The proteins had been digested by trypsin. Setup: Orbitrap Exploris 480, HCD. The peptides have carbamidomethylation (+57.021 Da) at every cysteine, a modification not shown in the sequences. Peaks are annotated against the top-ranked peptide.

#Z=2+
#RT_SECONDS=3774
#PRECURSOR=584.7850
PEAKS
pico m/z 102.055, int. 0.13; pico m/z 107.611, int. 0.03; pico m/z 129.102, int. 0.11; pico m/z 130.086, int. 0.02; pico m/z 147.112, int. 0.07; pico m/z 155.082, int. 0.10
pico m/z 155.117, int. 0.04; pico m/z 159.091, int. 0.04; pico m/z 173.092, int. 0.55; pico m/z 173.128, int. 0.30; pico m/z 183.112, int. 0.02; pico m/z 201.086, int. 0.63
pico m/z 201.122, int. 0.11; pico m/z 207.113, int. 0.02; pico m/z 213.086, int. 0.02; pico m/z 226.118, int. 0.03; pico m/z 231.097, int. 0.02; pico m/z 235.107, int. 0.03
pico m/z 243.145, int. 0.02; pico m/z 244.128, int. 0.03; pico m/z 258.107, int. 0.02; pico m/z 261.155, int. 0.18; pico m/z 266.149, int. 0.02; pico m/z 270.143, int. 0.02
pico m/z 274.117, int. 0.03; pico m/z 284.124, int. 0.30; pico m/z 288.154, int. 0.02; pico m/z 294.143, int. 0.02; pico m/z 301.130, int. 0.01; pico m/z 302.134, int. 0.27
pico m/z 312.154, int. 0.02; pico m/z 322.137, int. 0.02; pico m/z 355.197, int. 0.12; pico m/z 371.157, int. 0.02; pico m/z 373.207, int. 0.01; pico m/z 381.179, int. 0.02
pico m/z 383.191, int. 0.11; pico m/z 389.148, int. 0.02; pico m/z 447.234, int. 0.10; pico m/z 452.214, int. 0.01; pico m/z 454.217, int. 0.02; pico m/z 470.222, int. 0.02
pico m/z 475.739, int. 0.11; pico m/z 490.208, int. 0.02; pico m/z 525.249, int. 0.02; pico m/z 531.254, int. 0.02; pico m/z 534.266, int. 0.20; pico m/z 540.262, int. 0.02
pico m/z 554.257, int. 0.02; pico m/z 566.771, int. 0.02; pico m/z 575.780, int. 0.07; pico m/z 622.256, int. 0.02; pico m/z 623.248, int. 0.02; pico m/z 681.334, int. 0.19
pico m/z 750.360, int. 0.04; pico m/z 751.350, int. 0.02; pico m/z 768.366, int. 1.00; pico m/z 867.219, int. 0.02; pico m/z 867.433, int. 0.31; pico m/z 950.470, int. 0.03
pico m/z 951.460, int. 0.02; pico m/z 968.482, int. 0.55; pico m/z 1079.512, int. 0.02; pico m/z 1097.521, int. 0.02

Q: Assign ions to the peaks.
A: 147.112 is y1, 261.155 is y2, 447.234 is y3, 534.266 is y4, 681.334 is y5, 768.366 is y6, 867.433 is y7, 968.482 is y8, 1097.521 is y9, 201.086 is b2, 302.134 is b3, 129.102 is y1-H2O, 130.086 is y1-NH3, 243.145 is y2-H2O, 244.128 is y2-NH3, 750.360 is y6-H2O, 950.470 is y8-H2O, 951.460 is y8-NH3, 475.739 is y8-H2O++, 1079.512 is y9-H2O, 540.262 is y9-H2O++, 284.124 is b3-H2O, 383.191 is b4-H2O, 470.222 is b5-H2O, 173.092 is a2, 575.780 is p-H2O++, 173.128 is internal TV-CO, 183.112 is internal TV-H2O, 201.122 is internal TV, 207.113 is internal SF-CO, 213.086 is internal ET-H2O, 231.097 is internal ET, 235.107 is internal SF, 270.143 is internal TVS-H2O, 274.117 is internal SW, 288.154 is internal TVS, 301.130 is internal WN, 322.137 is internal SFS, 102.055 is immonium E, 159.091 is immonium W

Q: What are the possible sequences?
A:
* AETVSFSWNK [very high]

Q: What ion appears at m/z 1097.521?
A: The annotation at m/z 1097.521 is y9, which stands for the last 9 residues (ETVSFSWNK), charge 1+.

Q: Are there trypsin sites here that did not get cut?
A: Missed sites: 0.

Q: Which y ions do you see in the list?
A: y1, y2, y3, y4, y5, y6, y7, y8 and y9.